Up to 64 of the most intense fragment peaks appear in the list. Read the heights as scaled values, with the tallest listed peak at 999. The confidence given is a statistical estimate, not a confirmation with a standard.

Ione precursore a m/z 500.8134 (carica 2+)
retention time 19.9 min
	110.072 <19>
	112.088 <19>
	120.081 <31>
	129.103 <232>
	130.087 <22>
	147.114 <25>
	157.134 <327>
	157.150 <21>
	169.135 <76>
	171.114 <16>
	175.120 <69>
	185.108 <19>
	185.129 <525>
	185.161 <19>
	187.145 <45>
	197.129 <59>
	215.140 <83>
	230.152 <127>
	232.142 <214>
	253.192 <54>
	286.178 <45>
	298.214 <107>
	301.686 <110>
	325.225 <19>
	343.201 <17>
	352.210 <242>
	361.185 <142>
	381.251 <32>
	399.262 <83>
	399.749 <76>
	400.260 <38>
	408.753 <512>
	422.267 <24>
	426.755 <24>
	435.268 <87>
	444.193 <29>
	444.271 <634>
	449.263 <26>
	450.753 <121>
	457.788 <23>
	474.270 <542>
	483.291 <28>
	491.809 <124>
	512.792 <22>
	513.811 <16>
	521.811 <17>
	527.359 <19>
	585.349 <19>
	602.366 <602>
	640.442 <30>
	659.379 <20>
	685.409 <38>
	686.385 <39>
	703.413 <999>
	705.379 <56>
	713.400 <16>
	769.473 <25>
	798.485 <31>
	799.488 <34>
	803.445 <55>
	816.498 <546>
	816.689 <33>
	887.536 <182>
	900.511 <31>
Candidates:
- LALTKLEGR (confident, 99%)
Modifications: none; Elemental formula: C44H81N13O13; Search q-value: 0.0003; From protein: Small ribosomal subunit protein uS9 (rpsI, A0A4P6HSB2); Location: 52-60; Measured neutral mass: 999.612 Da; Residues the ladder does not order: none
Peaks accounted for:
  112.088 R-NH3 immonium
  157.134 a2
  175.120 y1
  185.129 b2
  187.145 int. LT-CO
  197.129 int. LT-H2O
  215.140 int. LT
  230.152 int. TK
  232.142 y2
  286.178 int. ALT
  298.214 b3
  301.686 y5(2+)
  343.201 y6-H2O(2+)
  352.210 y6(2+)
  361.185 y3
  381.251 b4-H2O
  399.262 b4
  399.749 y7-H2O(2+)
  408.753 y7(2+)
  435.268 y8-H2O(2+)
  444.271 y8(2+)
  474.270 y4
  491.809 p-H2O(2+)
  527.359 b5
  602.366 y5
  640.442 b6
  685.409 y6-H2O
  686.385 y6-NH3
  703.413 y6
  798.485 y7-H2O
  816.498 y7
  887.536 y8

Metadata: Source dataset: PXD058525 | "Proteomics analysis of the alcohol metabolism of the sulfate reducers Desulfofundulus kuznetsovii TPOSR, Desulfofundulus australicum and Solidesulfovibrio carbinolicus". Recorded for this sample: material: cells; genotype: wild type; treatment: electron donor: ethanol; dose: 20 mM; medium: sulfate basal medium with cobalt and vitamin B12; time: mid-exponential phase. Peptides were produced with trypsin as the protease. Data were collected with HCD fragmentation on Orbitrap Exploris 480.